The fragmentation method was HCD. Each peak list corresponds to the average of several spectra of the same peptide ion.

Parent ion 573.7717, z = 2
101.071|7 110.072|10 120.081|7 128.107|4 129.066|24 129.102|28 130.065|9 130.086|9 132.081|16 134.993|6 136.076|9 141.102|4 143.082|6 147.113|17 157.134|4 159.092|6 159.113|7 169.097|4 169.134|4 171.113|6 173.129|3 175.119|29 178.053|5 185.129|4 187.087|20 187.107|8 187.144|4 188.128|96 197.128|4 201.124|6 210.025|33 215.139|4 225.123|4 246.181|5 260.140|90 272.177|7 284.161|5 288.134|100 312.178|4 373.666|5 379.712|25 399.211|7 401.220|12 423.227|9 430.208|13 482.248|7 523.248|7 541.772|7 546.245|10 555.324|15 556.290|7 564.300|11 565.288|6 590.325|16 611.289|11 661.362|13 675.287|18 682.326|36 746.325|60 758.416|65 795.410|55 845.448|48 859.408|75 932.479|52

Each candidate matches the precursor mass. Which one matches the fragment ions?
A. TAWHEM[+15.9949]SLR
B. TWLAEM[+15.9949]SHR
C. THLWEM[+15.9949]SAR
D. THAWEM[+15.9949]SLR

Option: B; peptide: TWLAEM[+15.9949]SHR.

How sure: 0.99
Interpreted peaks: 110.072 = Imm-H; 159.092 = Imm-W; 175.119 = y1; 260.140 = a2; 288.134 = b2; 312.178 = y2; 373.666 = y6^2+; 399.211 = y3; 401.220 = b3; 430.208 = y7^2+; 482.248 = y4-64; 523.248 = y8^2+; 541.772 = precursor-64^2+; 546.245 = y4; 611.289 = y5-64; 675.287 = y5; 682.326 = y6-64; 746.325 = y6; 795.410 = y7-64; 859.408 = y7